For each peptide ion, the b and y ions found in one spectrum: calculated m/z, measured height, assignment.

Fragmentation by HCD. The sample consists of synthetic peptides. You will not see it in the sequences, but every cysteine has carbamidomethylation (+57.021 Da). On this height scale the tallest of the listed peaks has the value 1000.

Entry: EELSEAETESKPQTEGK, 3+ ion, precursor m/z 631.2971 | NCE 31
ion 147.113: 135 <y1>;
ion 204.134: 159 <y2>;
ion 259.092: 320 <b2>;
ion 330.172: 47 <y6++>;
ion 434.225: 57 <y4>;
ion 552.780: 220 <y10++>;
ion 617.302: 200 <y11++>;
ion 652.820: 592 <y12++>;
ion 659.336: 415 <y6>;
ion 717.341: 405 <y13++>;
ion 760.857: 1000 <y14++>;
ion 787.431: 79 <y7>;
ion 817.399: 350 <y15++>;
ion 874.463: 129 <y8>;
ion 1003.505: 91 <y9>;
ion 1104.553: 129 <y10>;
ion 1233.596: 70 <y11>

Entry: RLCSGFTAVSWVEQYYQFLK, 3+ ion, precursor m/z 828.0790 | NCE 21
ion 147.113: 494 <y1>;
ion 260.197: 188 <y2>;
ion 407.265: 429 <y3>;
ion 411.700: 41 <b7++>;
ion 430.223: 19 <b3>;
ion 447.219: 194 <b8++>;
ion 495.258: 50 <y7++>;
ion 496.753: 307 <b9++>;
ion 535.324: 388 <y4>;
ion 540.269: 275 <b10++>;
ion 559.779: 85 <y8++>;
ion 574.277: 18 <b5>;
ion 609.314: 107 <y9++>;
ion 633.308: 197 <b11++>;
ion 682.843: 495 <b12++>;
ion 698.387: 486 <y5>;
ion 702.353: 195 <y10++>;
ion 721.345: 49 <b6>;
ion 745.869: 132 <y11++>;
ion 747.364: 182 <b13++>;
ion 795.404: 17 <y12++>;
ion 811.393: 144 <b14++>;
ion 822.393: 198 <b7>;
ion 830.922: 13 <y13++>;
ion 861.451: 409 <y6>;
ion 881.446: 12 <y14++>;
ion 892.925: 288 <b15++>;
ion 893.430: 635 <b8>;
ion 974.457: 135 <b16++>;
ion 989.509: 383 <y7>;
ion 992.498: 504 <b9>;
ion 1038.486: 124 <b17++>;
ion 1079.530: 354 <b10>;
ion 1112.020: 156 <b18++>;
ion 1118.552: 1000 <y8>;
ion 1168.562: 194 <b19++>;
ion 1217.620: 465 <y9>;
ion 1265.609: 218 <b11>;
ion 1364.678: 114 <b12>;
ion 1403.699: 142 <y10>;
ion 1490.731: 209 <y11>;
ion 1493.721: 57 <b13>;
ion 1589.800: 19 <y12>;
ion 1621.779: 16 <b14>

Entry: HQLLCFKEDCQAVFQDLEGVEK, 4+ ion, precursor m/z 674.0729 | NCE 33
ion 147.113: 175 <y1>;
ion 246.650: 27 <b4++>;
ion 266.125: 401 <b2>;
ion 276.155: 131 <y2>;
ion 326.665: 49 <b5++>;
ion 375.224: 73 <y3>;
ion 379.209: 259 <b3>;
ion 432.245: 490 <y4>;
ion 444.534: 53 <b10+++>;
ion 459.232: 55 <y8++>;
ion 487.220: 39 <b11+++>;
ion 492.293: 458 <b4>;
ion 510.899: 81 <b12+++>;
ion 528.768: 42 <b8++>;
ion 532.767: 108 <y9++>;
ion 561.288: 334 <y5>;
ion 586.282: 259 <b9++>;
ion 632.300: 35 <y16+++>;
ion 652.324: 276 <b5>;
ion 666.297: 176 <b10++>;
ion 674.372: 1000 <y6>;
ion 730.326: 340 <b11++>;
ion 765.845: 459 <b12++>;
ion 772.361: 38 <y19+++>;
ion 789.399: 652 <y7>;
ion 799.392: 332 <b6>;
ion 815.379: 178 <b13++>;
ion 917.457: 382 <y8>;
ion 927.487: 44 <b7>;
ion 1056.530: 33 <b8>;
ion 1064.526: 653 <y9>;
ion 1163.594: 142 <y10>;
ion 1171.556: 45 <b9>;
ion 1234.631: 31 <y11>